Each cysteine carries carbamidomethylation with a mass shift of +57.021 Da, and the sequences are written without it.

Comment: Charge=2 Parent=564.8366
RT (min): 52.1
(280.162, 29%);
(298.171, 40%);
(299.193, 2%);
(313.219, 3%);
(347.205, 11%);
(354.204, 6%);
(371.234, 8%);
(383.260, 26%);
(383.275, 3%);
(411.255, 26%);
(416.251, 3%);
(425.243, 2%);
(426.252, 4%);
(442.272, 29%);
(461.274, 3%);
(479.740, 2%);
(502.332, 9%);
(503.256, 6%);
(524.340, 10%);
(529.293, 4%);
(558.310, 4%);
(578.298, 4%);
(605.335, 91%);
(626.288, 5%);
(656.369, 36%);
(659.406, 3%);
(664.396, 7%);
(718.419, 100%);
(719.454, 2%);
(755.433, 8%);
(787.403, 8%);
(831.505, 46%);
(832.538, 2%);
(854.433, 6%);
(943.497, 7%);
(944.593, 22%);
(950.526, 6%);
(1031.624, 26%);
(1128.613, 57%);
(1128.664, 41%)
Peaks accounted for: 280.16 = b3-H2O, 298.17 = b3, 354.20 = y3-NH3, 371.23 = y3, 383.26 = a4, 411.26 = b4, 416.25 = y7^2, 425.24 = y4-NH3, 442.27 = y4, 461.27 = internal-IIYA, 524.34 = b5, 605.34 = y5, 718.42 = y6, 831.51 = y7, 944.59 = y8, 1031.62 = y9, 1128.66 = precursor
Best match: PSLIIYAPVR
Estimated confidence: firm, 99%
Mods: none; Molecular formula: C54H89N13O13; Calculated monoisotopic mass: 1127.6703 Da; Precursor error: -10.3 ppm; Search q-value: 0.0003

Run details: Protein cleavage by trypsin.